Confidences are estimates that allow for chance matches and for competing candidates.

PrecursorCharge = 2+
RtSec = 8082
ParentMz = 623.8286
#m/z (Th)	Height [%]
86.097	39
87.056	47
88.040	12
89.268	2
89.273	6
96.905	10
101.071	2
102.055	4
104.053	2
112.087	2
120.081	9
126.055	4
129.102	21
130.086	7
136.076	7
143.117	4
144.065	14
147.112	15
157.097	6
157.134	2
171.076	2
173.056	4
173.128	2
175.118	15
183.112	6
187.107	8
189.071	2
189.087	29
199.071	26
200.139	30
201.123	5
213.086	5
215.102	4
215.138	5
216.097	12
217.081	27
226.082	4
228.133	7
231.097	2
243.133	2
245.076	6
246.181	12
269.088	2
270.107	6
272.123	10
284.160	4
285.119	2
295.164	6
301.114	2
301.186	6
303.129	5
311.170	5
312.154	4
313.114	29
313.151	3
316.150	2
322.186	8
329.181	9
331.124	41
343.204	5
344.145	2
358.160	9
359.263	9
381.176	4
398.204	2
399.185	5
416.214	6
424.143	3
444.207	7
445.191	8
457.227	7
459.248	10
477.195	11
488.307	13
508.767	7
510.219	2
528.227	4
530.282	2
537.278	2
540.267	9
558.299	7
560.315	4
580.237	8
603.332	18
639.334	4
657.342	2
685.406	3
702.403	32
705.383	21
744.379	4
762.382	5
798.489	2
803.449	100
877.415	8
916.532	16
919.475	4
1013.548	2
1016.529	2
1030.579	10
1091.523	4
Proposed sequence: DTNITVDELVK - almost certain, 99%
PTMs: none
Theoretical neutral mass: 1245.6452 Da
Mass error: -2.1 ppm
Share of listed intensity explained: 69%
Backbone bonds with an ion: 9 of 10
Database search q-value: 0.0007
Neutral mass: 1245.643 Da
Order not fixed by the main ion series: D1-T2
Assignments:
y1	147.11
y2	246.18
y3	359.26
y4	488.31
y5	603.33
y6	702.40
y7	803.45
y8	916.53
y9	1030.58
b2	217.08
b3	331.12
b4	444.21
y1-H2O	129.10
y1-NH3	130.09
y9-NH3	1013.55
b2-H2O	199.07
b3-H2O	313.11
b5-NH3	528.23
a1	88.04
a2	189.09
a3	303.13
a4	416.21
internal TV-CO	173.13
internal TV-H2O	183.11
internal VD-CO	187.11
internal NI-CO	200.14
internal TV	201.12
internal VD	215.10
internal IT	215.14
internal TN	216.10
internal NI	228.13
internal EL	243.13
internal DE	245.08
internal TNI-H2O	311.17
internal TVD	316.15
internal TNI	329.18
internal VDE	344.15
internal DEL	358.16
internal TVDE	445.19
internal VDEL	457.23
L/I immonium	86.10
N immonium	87.06
E immonium	102.06

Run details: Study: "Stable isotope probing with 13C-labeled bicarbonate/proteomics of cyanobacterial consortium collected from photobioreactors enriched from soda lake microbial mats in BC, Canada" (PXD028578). Sample from Phormidium sp. OSCR. Cell pellets lysed in SDT buffer with bead beating and heating; FASP tryptic digestion; nanoLC on 50 cm PepMap C18 column, 260 min gradient, Q Exactive Plus Orbitrap; 13C/12C of peptides by Calis-p. Conditions of this sample: material: cell pellet; treatment: 13C-bicarbonate (2% 13C); setting: stirred photobioreactor, 16:8 h light:dark. Proteins were subjected to digestion with trypsin. Which fragmentation method? HCD.